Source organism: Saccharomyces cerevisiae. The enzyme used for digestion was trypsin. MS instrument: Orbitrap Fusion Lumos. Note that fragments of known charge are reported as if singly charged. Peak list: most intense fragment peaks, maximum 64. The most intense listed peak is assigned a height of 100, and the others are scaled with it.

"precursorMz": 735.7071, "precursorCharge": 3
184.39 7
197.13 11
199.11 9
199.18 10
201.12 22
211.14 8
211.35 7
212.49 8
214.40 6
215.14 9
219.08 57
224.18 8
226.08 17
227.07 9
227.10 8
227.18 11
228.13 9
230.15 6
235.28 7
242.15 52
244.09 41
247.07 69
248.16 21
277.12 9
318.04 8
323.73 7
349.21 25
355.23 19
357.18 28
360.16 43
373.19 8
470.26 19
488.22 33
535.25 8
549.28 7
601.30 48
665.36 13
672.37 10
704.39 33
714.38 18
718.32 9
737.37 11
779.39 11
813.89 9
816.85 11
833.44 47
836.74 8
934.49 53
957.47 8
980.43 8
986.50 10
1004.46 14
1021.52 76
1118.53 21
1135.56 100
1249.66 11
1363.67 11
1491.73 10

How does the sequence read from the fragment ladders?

The 3+ precursor ion, m/z 735.7071, has neutral mass 2204.099 Da.

From the C-terminus, the y series, with water plus one proton (19.018) as its origin:
y2 248.16: +229.14 = a gap that could be K + T
y3 349.21: +101.05 = T
y? 704.39: +355.18 = a gap, not read here
y? 833.44: +129.05 = E
y? 934.49: +101.05 = T
y? 1021.52: +87.03 = S
y? 1135.56: +114.04 = N
y? 1363.67: +228.11 = a gap that could be D + L/I, or E + V, or M + P
y? 1491.73: +128.06 = Q
Mass difference, last y ion to MH+: 713.38 = a gap, not read here

b-ion series, N-terminus onward, starting at 1.007 (a proton):
b2 247.07: +246.06 = a gap that could be D + M
b3 360.16: +113.09 = L/I
b4 488.22: +128.06 = Q
b5 601.30: +113.08 = L/I
b6 714.38: +113.08 = L/I
b8 957.47: +243.09 = a gap that could be D + Q, or E + N, or G + W

b 957.47 plus y 1363.67 differs from the neutral mass plus two protons by 115.03 = D
b 957.47 plus y 1135.56 differs from the neutral mass plus two protons by 113.08 = L/I

The steps fix [246.06 Da]LQLLQDLNSTE[355.18 Da]T[229.14 Da], where a mass stands for residues that they leave open. L is written for L/I.

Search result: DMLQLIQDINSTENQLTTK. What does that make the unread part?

246.06 Da is DM, whose residues add up to 246.067.
355.18 Da is NQL, whose residues add up to 355.186.
229.14 Da is TK, whose residues add up to 229.143.
The peptide's calculated mass is 2204.099 Da.

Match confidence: 0.99
Labelled peaks: 1135.56: y10 | 1021.52: y9 | 247.07: b2 | 219.08: a2 | 934.49: y8 | 242.15: internal LQ | 601.30: b5 | 833.44: y7 | 360.16: b3 | 244.09: internal QD | 488.22: b4 | 704.39: y6 | 357.18: internal IQD | 349.21: y3 | 248.16: y2 | 1118.53: y10-NH3 | 470.26: internal LIQD | 355.23: internal LQL | 714.38: b6 | 1363.67: y12 | 227.18: internal LI | 737.37: y13-H2O²⁺ | 197.13: internal LT-H2O | 199.18: internal LI-CO | 1491.73: y13 | 228.13: internal IN | 215.14: internal LT | 957.47: b8 | 373.19: internal MLQ | 230.15: y2-H2O